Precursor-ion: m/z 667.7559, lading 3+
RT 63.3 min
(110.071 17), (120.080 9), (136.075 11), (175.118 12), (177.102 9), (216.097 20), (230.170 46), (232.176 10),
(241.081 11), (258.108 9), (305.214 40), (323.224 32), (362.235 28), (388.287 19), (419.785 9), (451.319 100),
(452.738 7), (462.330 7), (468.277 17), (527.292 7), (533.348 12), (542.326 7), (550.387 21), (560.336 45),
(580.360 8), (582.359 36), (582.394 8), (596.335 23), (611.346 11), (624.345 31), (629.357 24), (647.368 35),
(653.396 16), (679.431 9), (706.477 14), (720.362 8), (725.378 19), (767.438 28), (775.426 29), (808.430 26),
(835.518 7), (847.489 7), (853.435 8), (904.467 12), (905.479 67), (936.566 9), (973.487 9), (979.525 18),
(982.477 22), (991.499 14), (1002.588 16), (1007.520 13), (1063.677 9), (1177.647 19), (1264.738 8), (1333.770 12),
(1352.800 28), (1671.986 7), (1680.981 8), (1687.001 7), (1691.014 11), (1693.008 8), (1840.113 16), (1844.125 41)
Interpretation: (tmtpro)-K(tmtpro)TLNTEGVVK(tmtpro)
Conf.: very strong
Alternatives: none
Elemental formula: C71[13C]21H160N16[15N]6O25 | Monoisotopic mass: 2000.2452 Da | Explained intensity: 21% | Bonds covered: 8 of 9 | From protein: Coagulation factor XIII A chain (F13a1, Q8BH61) | Position in protein: 505-514 | Organism: Mus musculus | Measured neutral mass: 2000.246 Da | Order not fixed by the main ion series: L3-N4
Peak identities:
m/z 451.319: y1
m/z 550.387: y2
m/z 706.477: y4
m/z 835.518: y5
m/z 936.566: y6
m/z 1264.738: y9
m/z 419.785: b2^2+
m/z 533.348: b4^2+
m/z 1352.800: b7
m/z 305.214: whole tag
Likely co-fragmented peptide: (tmtpro)-GPTSQESQLNAMK(tmtpro)/3 at m/z 667.03, with b3 560.336, y2 582.359, b4 647.368, y3 653.396, y4 767.438, b5 775.426, b6 904.467, b7 991.499

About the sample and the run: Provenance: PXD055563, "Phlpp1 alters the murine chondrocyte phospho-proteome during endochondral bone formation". The sample material stems from Mus musculus. Recorded for this sample: material: chondrocytes; extract: total protein (unenriched); fraction: 03. The protease used was trypsin. Data were collected on Orbitrap Fusion Lumos.